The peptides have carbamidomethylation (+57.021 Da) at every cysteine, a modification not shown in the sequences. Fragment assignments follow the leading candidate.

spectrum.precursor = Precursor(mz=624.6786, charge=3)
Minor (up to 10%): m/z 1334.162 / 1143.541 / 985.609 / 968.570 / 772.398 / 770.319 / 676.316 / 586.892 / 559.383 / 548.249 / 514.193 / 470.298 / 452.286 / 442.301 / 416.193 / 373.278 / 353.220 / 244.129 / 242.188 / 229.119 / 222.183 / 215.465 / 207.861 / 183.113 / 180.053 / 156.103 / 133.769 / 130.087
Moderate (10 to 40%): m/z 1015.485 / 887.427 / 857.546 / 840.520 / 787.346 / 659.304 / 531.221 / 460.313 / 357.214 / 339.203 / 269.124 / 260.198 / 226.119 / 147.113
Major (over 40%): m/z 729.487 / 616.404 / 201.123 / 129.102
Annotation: 129.102 -> y1-H2O, 130.087 -> y1-NH3, 147.113 -> y1, 201.123 -> a2, 226.119 -> int. GVS-H2O, 229.119 -> b2, 242.188 -> y2-H2O, 244.129 -> int. GVS, 260.198 -> y2, 269.124 -> int. PGN, 339.203 -> b3-H2O, 357.214 -> b3, 373.278 -> y3, 416.193 -> int. PGNF, 442.301 -> y4-H2O, 460.313 -> y4, 531.221 -> int. PGNFD, 559.383 -> y5, 616.404 -> y6, 729.487 -> y7, 772.398 -> b7, 840.520 -> y8-NH3, 857.546 -> y8, 887.427 -> b8, 968.570 -> y9-NH3, 985.609 -> y9, 1015.485 -> b9, 1143.541 -> b10
Top hit: DLKPGNFDQQLGVSIIK (prob. 99%)
PTMs: none
Chemical formula: C84H138N22O26
Precursor error: -0.7 ppm
Intensity explained: 85%
Bond coverage: 12 of 16
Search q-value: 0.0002
Neutral mass: 1871.014 Da
Order taken from the database: D1-L2, P4-F7

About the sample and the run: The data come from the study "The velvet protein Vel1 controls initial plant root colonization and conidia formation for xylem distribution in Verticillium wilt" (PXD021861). The sample analysed here came from Verticillium dahliae JR2. Sample conditions: strain: JR2; material: mycelium; medium: potato dextrose medium; time: 72 h growth; extract: GFP-Trap affinity pull-down. Peptides were generated by digestion with trypsin. Measured on Q Exactive HF. Fragments with a clear isotope pattern were recalculated as singly charged ions.